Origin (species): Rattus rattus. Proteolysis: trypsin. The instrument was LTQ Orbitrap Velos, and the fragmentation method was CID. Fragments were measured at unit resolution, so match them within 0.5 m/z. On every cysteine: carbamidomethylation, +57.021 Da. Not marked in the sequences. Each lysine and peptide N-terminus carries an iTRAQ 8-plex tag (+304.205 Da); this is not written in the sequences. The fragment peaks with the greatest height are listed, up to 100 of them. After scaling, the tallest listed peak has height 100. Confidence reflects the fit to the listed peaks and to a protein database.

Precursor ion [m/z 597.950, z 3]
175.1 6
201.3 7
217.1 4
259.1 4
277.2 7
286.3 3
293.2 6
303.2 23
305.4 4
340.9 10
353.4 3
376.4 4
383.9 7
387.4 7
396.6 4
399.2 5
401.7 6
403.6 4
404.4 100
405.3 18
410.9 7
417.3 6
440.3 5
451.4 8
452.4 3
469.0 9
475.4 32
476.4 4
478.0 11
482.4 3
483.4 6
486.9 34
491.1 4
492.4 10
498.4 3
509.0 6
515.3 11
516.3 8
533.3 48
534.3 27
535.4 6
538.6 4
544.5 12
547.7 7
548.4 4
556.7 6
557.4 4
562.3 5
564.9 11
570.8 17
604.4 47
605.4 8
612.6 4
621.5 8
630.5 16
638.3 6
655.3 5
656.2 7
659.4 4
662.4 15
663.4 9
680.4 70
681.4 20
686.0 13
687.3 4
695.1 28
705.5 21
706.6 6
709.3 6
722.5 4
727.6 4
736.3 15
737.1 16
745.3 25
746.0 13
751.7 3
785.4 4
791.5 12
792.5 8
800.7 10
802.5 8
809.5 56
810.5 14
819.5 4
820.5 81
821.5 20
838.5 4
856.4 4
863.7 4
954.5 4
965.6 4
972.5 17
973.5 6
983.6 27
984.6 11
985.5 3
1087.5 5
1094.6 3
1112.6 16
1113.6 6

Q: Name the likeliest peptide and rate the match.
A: VAETDYEM(ox)ETQR, probability 0.99

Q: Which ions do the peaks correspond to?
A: y1 at 175.1, y2 at 303.2, y4 at 533.3, y5 at 680.4, y5^2 at 340.9, y7 at 972.5, y7^2 at 486.9, y8 at 1087.5, y8^2 at 544.5, y10^2 at 659.4, b2 at 475.4, b3 at 604.4, b4 at 705.5, b5 at 820.5, b6 at 983.6, b6^2 at 492.4, b7 at 1112.6, b8^2 at 630.5, b10^2 at 745.3, y2-NH3 at 286.3, y4-H2O at 515.3, y5-H2O at 662.4, y7-H2O^2 at 478.0, b5-H2O at 802.5, b6-H2O at 965.6, b7-H2O at 1094.6, b8-H2O^2 at 621.5, a1 at 376.4, b1 or y3 at 404.4, b9-H2O^2 or y11-H2O^2 at 686.0, b9^2 or y11^2 at 695.1, y6 or b11^2 at 809.5, b2 M+1 at 476.4, b3 M+1 at 605.4, y5 M+1 at 681.4, b4 M+1 at 706.6, b5 M+1 at 821.5, y7 M+1 at 973.5, b6 M+1 at 984.6, b7 M+1 at 1113.6

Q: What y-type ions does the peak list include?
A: y1, y2, y4, y5, y7, y8 and y10.

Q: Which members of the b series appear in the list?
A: b2, b3, b4, b5, b6, b7, b8 and b10.

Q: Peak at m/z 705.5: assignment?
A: The peak at m/z 705.5 is b4: the first 4 residues (VAET), charge 1+.